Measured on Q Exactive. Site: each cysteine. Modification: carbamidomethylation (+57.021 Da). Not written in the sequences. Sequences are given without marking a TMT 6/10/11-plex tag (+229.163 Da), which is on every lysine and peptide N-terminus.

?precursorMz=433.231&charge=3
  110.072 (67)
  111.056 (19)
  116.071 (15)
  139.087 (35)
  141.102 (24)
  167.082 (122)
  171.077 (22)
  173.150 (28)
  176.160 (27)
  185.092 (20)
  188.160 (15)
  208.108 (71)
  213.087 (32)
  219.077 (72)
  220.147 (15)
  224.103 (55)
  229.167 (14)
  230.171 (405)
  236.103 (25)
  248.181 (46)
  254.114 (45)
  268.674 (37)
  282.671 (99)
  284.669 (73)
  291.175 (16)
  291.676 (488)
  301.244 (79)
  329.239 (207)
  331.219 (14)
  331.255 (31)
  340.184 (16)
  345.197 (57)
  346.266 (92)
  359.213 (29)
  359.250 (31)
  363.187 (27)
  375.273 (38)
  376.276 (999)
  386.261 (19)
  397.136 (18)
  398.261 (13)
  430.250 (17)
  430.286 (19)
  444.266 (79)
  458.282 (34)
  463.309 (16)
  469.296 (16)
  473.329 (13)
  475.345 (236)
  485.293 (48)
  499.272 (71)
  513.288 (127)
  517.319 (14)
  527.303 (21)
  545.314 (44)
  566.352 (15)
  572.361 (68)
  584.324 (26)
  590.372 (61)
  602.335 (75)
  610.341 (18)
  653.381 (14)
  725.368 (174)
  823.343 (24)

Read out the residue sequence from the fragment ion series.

With a charge of 3+, the precursor at m/z 433.231 amounts to 1296.671 Da as a neutral molecule.

y series, C-terminal end first, starting from the mass of water plus a proton (19.018):
y1 376.276: +357.258 = K(+229.16)
y2 475.345: +99.069 = V
y3 590.372: +115.027 = D
From the last y ion to the intact peptide (MH+): 707.31 = an unassigned stretch

Reading from the N-terminal end, the b series starts at a proton (1.007):
b1 329.239: +328.232 = V with the terminal +229.16
b2 444.266: +115.027 = D
b? 823.343: +379.077 = an unassigned stretch
From the last b ion to the whole peptide (MH+, less water): 456.32 = possibly K(+229.16) + V (order not shown)

The complement of y 590.372 lies 264.05 from b 444.266: an unassigned stretch

Putting the steps together: VD<264.05>DVK. This is not a full sequence.

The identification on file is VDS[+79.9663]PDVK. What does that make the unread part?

264.05: S[+79.9663]P, 264.051 by calculation
Total: 1296.673 Da calculated, 1296.671 Da from the precursor.

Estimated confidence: secure, 99%
Peak identities: y1 376.28, y2 475.35, y3 590.37, b1 329.24, b2 444.27, b5 823.34, y1-NH3 359.25, y3-H2O 572.36, b3-H3PO4 513.29, b4-H3PO4 610.34, b5-H3PO4 725.37, a1 301.24, int(PD-CO) 185.09, int(PD) 213.09, intact tag 230.17